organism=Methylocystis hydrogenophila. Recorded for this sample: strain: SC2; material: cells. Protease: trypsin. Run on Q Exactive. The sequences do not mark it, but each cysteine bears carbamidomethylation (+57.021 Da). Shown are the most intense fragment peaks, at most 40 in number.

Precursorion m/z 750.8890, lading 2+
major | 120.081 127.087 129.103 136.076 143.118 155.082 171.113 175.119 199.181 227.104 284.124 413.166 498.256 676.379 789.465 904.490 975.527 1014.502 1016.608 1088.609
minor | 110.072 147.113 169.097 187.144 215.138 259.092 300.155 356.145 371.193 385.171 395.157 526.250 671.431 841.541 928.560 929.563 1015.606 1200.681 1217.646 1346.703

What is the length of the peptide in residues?
Length: 14 residues.

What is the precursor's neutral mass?
1499.763 Da, obtained as 2 × (m/z − 1.00728).

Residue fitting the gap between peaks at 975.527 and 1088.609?
The step is 113.082; leucine or isoleucine (L/I) has residue mass 113.084 and matches it.

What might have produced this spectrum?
{"GPEEIADLPAYLGR": "very strong, 99%"}

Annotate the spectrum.
a2+ (127.087), imm Y (136.076), internal LG-CO (143.118), b2+ (155.082), internal PA (169.097), internal LG (171.113), y1+ (175.119), internal PE (227.104), internal EE (259.092), b3+ (284.124), internal IAD (300.155), internal PEE (356.145), a4+ (385.171), b4-H2O+ (395.157), b4+ (413.166), a5+ (498.256), b5+ (526.250), y6+ (676.379), y7+ (789.465), y8+ (904.490), y9+ (975.527), y10+ (1088.609), y11+ (1217.646), y12+ (1346.703)

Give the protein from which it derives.
Dihydropteroate synthase (EHO51_11420, A0A3G8M5P3, Methylocystis rosea), residues 86 to 99 (shared; other genes: 1).